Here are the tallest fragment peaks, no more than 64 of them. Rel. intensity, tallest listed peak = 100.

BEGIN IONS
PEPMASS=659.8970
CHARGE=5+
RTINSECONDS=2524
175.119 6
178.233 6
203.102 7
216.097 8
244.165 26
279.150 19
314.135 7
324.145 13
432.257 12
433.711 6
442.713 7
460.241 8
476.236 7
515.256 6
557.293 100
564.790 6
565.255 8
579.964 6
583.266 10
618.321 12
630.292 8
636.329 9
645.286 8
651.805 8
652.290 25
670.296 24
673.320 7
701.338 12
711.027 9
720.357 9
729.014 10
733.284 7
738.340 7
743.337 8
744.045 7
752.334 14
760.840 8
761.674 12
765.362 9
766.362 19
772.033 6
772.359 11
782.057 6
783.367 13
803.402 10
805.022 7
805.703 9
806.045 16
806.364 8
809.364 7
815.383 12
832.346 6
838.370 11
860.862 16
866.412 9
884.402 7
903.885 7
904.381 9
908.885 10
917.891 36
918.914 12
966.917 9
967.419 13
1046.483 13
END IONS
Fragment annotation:
175.119 y1
432.257 y4
618.321 y6
803.402 y9
1046.483 y11
766.362 y15^2+
966.917 y18^2+
761.674 y22^3+
838.370 y24^3+
324.145 b2
583.266 b5
670.296 b6
442.713 b8^2+
565.255 b5-H2O
652.290 b6-H2O
765.362 b7-H2O
866.412 b8-H2O
433.711 b8-H2O^2+
673.320 b13-H2O^2+
967.419 y18^2+ isotope
Candidate: HWTSASLTEAAAHPHS(+79.97)PEMKDQGGAGEGLSR
Conf.: 0.75
Not ruled out: HWTSASLT(+79.97)EAAAHPHSPEMKDQGGAGEGLSR - 0.15
Positional isomers that this scan does not fully resolve.
Species: Mus musculus
Measured neutral mass: 3294.449 Da

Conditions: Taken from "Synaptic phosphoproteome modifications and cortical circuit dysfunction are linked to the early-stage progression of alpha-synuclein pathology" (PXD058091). The sample comes from Mus musculus. Conditions of this sample: strain: C57; material: sensorimotor cortex homogenate; treatment: alpha-synuclein preformed fibrils; time: 3 months post-injection; extract: phosphopeptide enrichment (PolyMAC). Enzyme used for proteolysis: trypsin. The measurements used Orbitrap Fusion Lumos as the mass spectrometer and HCD for fragmentation.